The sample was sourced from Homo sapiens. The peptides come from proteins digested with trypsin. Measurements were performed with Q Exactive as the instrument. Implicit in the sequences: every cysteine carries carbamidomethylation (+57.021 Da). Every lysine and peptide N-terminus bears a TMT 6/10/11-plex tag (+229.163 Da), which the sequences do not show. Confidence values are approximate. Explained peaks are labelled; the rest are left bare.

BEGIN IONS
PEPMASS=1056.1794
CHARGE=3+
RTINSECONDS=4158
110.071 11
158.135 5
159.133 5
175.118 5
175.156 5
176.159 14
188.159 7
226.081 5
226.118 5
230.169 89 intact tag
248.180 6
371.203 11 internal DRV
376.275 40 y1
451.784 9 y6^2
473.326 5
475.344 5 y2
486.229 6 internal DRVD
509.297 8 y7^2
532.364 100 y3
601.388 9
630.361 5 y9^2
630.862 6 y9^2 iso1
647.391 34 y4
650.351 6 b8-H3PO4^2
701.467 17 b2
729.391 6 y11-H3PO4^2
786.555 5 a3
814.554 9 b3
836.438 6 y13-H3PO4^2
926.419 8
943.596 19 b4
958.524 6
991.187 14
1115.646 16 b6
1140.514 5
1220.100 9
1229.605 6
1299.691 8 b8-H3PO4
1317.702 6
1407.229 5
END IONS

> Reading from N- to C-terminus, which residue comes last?
K, that is, lysine.

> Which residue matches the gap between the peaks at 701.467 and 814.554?
For a gap of 113.087, the match is leucine or isoleucine (L/I), with residue mass 113.084.

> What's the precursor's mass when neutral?
Using (m/z − 1.00728) × 3, the mass is 3165.516 Da.

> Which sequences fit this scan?
NKLEGDS[+79.9663]DVDS[+79.9663]ELEDRVDGVK
Est. probability: 99%

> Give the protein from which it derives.
Unconventional myosin-XVIIIa (MYO18A, Q92614), residues 1964 to 1984.

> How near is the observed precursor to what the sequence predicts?
The calculated m/z comes out at 1056.1769, for an error of +2.4 ppm.

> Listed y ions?
y1, y2, y3, y4, y6, y7 and y9.

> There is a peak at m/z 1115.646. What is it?
Ion b6 is the peak at m/z 1115.646: the first 6 residues (NKLEGD), charge 1+.